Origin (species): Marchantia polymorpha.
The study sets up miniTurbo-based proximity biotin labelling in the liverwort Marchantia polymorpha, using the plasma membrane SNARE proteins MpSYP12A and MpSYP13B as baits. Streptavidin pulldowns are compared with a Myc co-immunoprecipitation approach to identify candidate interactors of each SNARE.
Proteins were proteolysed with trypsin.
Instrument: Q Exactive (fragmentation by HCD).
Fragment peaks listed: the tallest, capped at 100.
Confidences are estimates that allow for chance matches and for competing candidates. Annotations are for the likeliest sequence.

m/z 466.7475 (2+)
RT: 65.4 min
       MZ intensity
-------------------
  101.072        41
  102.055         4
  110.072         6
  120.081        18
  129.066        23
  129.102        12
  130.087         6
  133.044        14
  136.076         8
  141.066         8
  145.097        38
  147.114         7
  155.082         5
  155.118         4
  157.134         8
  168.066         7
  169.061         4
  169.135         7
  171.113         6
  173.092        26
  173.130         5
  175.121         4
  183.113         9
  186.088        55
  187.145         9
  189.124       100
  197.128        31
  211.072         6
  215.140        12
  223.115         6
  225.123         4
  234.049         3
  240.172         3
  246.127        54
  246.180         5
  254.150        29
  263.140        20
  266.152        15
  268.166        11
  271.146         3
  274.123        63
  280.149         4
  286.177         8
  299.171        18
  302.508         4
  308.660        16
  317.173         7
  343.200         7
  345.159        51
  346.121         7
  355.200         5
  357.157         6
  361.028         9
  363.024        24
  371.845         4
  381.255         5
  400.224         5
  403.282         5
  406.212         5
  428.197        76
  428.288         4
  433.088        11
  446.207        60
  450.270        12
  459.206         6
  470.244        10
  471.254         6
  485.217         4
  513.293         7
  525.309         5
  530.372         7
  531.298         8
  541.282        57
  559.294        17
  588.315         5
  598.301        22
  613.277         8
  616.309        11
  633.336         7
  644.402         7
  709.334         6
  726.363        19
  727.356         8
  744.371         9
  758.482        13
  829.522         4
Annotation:
ion	m/z
y2 +IG	189.124
b2 +C[Carbamidomethyl]L	274.123
b3 +A	345.159
b4 +T	446.207
b5 +I	559.294
b6 +G	616.309
b7 +Q	744.371
y2-H2O	171.113
y3-H2O	299.171
b4-H2O	428.197
b5-H2O	541.282
b6-H2O	598.301
b7-H2O	726.363
a1	133.044
a2	246.127
a5	531.298
a6	588.315
int. AT-CO	145.097
int. AT-H2O	155.082
int. AT	173.092
int. GQ	186.088
int. TI-CO	187.145
int. TI-H2O	197.128
int. TI	215.140
int. LAT-H2O	268.166
int. LAT	286.177
int. ATIG	343.200
imm(Q)	101.072
Hits:
- C[Carbamidomethyl]LATIGQIG - 0.99
Modified residues: carbamidomethylation on C1; Precursor mass error: +0.8 ppm; Bonds covered: 6 of 8; Protein match: Large ribosomal subunit protein uL2c (rpl2, P06378); Species: Marchantia polymorpha; Neutral mass: 931.480 Da; Cleavage: one end was not made by the enzyme; Stretches of unproven order: C1-L2, I8-G9